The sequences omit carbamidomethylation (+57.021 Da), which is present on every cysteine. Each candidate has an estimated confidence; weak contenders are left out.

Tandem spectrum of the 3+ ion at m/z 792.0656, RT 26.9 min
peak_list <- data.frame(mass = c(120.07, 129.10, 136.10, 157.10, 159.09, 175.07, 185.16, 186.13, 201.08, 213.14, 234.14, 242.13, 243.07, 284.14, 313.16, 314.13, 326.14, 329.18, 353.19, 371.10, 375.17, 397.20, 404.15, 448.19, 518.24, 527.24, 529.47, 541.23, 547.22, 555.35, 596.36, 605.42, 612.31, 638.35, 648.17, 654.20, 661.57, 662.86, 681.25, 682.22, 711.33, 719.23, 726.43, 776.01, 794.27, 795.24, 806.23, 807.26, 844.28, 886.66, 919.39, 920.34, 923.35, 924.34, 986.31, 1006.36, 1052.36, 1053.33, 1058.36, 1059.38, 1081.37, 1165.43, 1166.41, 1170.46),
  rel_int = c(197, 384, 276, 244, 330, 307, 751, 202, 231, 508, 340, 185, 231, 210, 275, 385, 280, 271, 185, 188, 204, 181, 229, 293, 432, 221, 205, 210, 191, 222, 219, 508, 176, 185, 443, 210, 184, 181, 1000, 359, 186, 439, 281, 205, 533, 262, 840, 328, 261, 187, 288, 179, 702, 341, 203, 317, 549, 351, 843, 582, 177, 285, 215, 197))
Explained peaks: 175.07 [y1+]; 404.15 [y4+]; 518.24 [y5+]; 681.25 [y6+]; 794.27 [y7+]; 923.35 [y8+]; 1052.36 [y9+]; 1165.43 [y10+]; 806.23 [y14++]; 201.08 [b4++]; 448.19 [b8++]; 1081.37 [b10+]; 541.23 [b10++]; 605.42 [b11++]; 726.43 [b13++]; 986.31 [b17++]; 157.10 [y1-H2O+]; 329.18 [y3-H2O+]; 638.35 [y11-H2O++]; 596.36 [b11-H2O++]; 136.10 [immonium Y]; 682.22 [y6+ iso1]; 795.24 [y7+ iso1]; 924.34 [y8+ iso1]; 1053.33 [y9+ iso1]; 1166.41 [y10+ iso1]
Candidate: GKDVVHQMSVQLEELYNGATR - 0.99
Molecular formula: C101H164N30O34S
Calculated mass: 2373.1747 Da
Error: +0.1 ppm
Explained intensity: 46%
Backbone bonds with an ion: 12 of 20
Protein: DnaJ-like-2, isoform A (Droj2, Q9VFV9)
Protein positions: 110-130
Precursor neutral mass: 2373.175 Da
Order not fixed by the main ion series: G1-V4, V5-Q7, S9-V10, G18-T20

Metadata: The study's record names Drosophila melanogaster and Homo sapiens. Experimental condition: strain: S2. For digestion, trypsin was used. The mass spectrometer used for acquisition was Orbitrap Fusion. Low-resolution MS/MS; allow 0.5 m/z on fragment masses.